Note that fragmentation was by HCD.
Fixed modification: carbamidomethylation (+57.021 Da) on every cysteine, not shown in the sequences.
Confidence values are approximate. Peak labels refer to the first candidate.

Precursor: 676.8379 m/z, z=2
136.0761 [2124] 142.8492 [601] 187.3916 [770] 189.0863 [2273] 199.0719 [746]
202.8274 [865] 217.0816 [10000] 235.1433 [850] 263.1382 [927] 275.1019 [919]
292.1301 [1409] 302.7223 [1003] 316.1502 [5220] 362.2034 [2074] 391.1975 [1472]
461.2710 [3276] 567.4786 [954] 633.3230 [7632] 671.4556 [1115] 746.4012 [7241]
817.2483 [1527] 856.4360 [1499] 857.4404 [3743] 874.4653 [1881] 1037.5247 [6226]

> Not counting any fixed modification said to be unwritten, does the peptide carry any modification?
No modifications to list.

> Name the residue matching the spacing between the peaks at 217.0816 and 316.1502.
Subtraction gives 99.0686, which matches the residue mass of valine (V) (99.0684).

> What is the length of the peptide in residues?
Length: 12 residues.

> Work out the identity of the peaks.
{"362.2034": "y3", "461.2710": "y4", "633.3230": "y6", "746.4012": "y7", "874.4653": "y8", "1037.5247": "y9", "217.0816": "b2", "316.1502": "b3", "857.4404": "y8-NH3", "199.0719": "b2-H2O", "189.0863": "a2", "235.1433": "int. VY-CO", "263.1382": "int. VY", "292.1301": "int. YQ", "391.1975": "int. VYQ", "136.0761": "Y immonium"}

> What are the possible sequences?
SEVYQLGDVSQK
Certainty: secure, 99%

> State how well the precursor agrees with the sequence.
Calculated m/z: 676.8383; error: -0.5 ppm.

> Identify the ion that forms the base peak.
m/z 217.0816 is due to b2, that is, the first 2 residues (SE), charge 1+.

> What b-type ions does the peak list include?
b2 and b3.